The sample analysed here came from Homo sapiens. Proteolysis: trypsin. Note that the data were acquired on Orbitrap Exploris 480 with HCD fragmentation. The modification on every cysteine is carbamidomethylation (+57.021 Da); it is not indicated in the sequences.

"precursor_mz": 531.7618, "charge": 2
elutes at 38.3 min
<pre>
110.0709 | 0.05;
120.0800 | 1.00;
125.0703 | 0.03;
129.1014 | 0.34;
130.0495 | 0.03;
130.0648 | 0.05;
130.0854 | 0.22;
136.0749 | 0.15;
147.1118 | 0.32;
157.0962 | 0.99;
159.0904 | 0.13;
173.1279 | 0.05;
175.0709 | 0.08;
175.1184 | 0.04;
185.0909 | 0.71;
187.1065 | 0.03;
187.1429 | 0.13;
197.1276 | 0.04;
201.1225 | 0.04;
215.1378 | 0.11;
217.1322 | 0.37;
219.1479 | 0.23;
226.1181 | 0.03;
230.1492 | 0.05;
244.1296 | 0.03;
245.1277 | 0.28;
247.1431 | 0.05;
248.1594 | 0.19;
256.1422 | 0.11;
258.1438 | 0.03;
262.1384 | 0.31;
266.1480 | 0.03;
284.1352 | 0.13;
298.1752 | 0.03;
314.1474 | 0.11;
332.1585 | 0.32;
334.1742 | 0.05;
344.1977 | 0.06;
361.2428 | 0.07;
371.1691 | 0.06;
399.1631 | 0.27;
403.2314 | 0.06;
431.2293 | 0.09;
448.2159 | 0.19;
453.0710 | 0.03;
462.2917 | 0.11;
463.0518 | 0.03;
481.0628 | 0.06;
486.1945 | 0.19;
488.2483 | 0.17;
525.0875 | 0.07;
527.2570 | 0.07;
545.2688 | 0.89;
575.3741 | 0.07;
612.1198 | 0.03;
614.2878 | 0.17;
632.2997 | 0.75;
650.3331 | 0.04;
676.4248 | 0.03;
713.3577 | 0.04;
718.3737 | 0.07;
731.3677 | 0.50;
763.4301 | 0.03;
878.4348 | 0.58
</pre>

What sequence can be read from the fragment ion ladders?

With m/z 531.7618 and charge 2+, the precursor has a neutral mass of 1061.509 Da.

y series, reading in from the C-terminus, initial value water plus a proton (19.018):
y1 147.1118: +128.0940 = K
y2 262.1384: +115.0266 = D
y3 448.2159: +186.0775 = W
y4 545.2688: +97.0529 = P
y5 632.2997: +87.0309 = S
y6 731.3677: +99.0680 = V
y7 878.4348: +147.0671 = F
Step from the last y ion to MH+: 184.08 = a gap that fits P + S (order open)

Starting from a proton (1.007), the b series reads from the N-terminus:
b2 185.0909: +184.0836 = a gap that fits P + S (order open)
b3 332.1585: +147.0676 = F
b4 431.2293: +99.0708 = V

What the steps support is {184.0836}FVSPWDK; they leave the rest open.

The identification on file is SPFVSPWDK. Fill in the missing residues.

- SP: calculated 184.085, observed 184.0836
Whole peptide: calculated 1061.518 Da, measured 1061.509.

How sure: 99%
Marked peaks:
- 120.0800: Imm-F
- 129.1014: y1-H2O
- 130.0854: y1-NH3
- 147.1118: y1
- 157.0962: a2
- 159.0904: Imm-W
- 185.0909: b2
- 187.1065: VS internal
- 217.1322: PF-CO internal
- 219.1479: FV-CO internal
- 244.1296: y2-H2O
- 245.1277: PF internal
- 247.1431: FV internal
- 256.1422: PW-CO internal
- 262.1384: y2
- 284.1352: PW internal
- 314.1474: b3-H2O
- 332.1585: b3
- 334.1742: FVS internal
- 344.1977: PFV internal
- 371.1691: SPW internal
- 399.1631: PWD internal
- 403.2314: a4
- 431.2293: b4
- 448.2159: y3
- 486.1945: SPWD internal
- 488.2483: y8++
- 527.2570: y4-H2O
- 545.2688: y4
- 614.2878: y5-H2O
- 632.2997: y5
- 713.3577: y6-H2O
- 731.3677: y6
- 878.4348: y7